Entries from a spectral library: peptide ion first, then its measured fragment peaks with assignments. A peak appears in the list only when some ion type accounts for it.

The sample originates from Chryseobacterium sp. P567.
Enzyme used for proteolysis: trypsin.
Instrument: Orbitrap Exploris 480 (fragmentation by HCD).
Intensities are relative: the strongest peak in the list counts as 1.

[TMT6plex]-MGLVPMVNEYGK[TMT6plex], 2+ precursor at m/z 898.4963
ion 136.08: 0.02 "imm. Y"
ion 201.11: 0.02 "internal PM-CO"
ion 229.10: 0.04 "internal PM"
ion 230.17: 0.45 "whole tag"
ion 328.17: 0.03 "internal VPM"
ion 333.22: 0.08 "a1"
ion 361.21: 0.15 "b1"
ion 376.28: 0.10 "y1"
ion 418.23: 0.23 "b2"
ion 433.30: 0.21 "y2"
ion 442.21: 0.02 "internal PMVN"
ion 503.32: 0.27 "a3"
ion 531.32: 0.88 "b3"
ion 571.25: 0.04 "internal PMVNE"
ion 583.81: 0.03 "y8++"
ion 596.36: 0.20 "y3"
ion 602.39: 0.20 "a4"
ion 630.38: 0.77 "b4"
ion 707.39: 0.02 "y4-H2O"
ion 725.40: 0.08 "y4"
ion 727.44: 0.02 "b5"
ion 822.42: 0.02 "y5-NH3"
ion 830.48: 0.02 "a6"
ion 839.44: 0.20 "y5"
ion 858.48: 0.09 "b6"
ion 889.49: 0.02 "prec-H2O++"
ion 889.98: 0.04 "prec-NH3++"
ion 929.55: 0.02 "a7"
ion 938.51: 0.11 "y6"
ion 957.55: 0.06 "b7"
ion 1069.55: 0.06 "y7"
ion 1071.59: 0.03 "b8"
ion 1148.59: 0.03 "y8-H2O"
ion 1149.58: 0.04 "y8-NH3"
ion 1166.61: 1.00 "y8"
ion 1200.63: 0.05 "b9"
ion 1265.67: 0.12 "y9"
ion 1363.69: 0.03 "b10"
ion 1378.76: 0.02 "y10"
ion 1435.78: 0.08 "y11"
Confidence: confident